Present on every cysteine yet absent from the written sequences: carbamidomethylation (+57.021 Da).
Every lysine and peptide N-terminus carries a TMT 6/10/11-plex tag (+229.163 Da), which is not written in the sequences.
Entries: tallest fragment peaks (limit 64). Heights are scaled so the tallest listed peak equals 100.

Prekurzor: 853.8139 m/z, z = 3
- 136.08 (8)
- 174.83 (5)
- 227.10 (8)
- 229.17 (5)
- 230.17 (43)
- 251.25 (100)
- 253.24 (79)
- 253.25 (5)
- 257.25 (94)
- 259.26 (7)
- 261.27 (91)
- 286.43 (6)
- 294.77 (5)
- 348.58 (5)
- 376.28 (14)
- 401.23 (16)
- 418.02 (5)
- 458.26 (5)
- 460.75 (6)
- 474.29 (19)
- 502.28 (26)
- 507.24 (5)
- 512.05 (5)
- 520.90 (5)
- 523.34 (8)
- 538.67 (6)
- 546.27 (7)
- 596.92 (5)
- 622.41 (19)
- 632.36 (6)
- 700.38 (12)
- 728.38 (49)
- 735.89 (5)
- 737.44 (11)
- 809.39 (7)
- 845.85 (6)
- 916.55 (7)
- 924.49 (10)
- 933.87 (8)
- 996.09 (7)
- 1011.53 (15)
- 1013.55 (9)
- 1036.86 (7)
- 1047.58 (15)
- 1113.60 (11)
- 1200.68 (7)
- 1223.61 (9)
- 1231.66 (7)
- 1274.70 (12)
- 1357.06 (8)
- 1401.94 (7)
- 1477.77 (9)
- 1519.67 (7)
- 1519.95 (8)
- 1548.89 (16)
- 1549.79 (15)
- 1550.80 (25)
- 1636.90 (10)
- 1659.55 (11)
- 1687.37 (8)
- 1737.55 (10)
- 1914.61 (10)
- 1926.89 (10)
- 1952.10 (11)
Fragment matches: 376.28 (y1 +K), 523.34 (y2 +F), 622.41 (y3 +V), 737.44 (y4 +D), 1548.89 (y9), 401.23 (b2 +GN), 502.28 (b3 +T), 728.38 (b5 +PE), 924.49 (b7 +PV), 1011.53 (b8 +S), 1223.61 (b10 +PD), 474.29 (a3), 700.38 (a5), 230.17 (tag ion)
Interpretation: GNTPEPVSPDELKDVFK [confident]
Chemical formula: C107[13C]12H190N23[15N]3O35
Calculated monoisotopic mass: 2558.4201 Da
Precursor mass error: -0.1 ppm
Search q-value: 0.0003

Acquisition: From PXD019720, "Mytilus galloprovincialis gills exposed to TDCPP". Species of origin: Mytilus galloprovincialis. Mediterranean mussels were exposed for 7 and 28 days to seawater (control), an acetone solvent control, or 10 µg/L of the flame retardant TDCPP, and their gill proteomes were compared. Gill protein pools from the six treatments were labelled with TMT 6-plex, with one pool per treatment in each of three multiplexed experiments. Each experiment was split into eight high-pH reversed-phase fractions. Experimental condition: run type: fraction series; material: gills; mixed conditions: control, solvent control (acetone) and TDCPP 10 µg/L at 7 and 28 days; extract: high pH reversed-phase peptide fraction; fraction: fraction 4. The protease here was trypsin. Note that the instrument was LTQ Orbitrap Elite.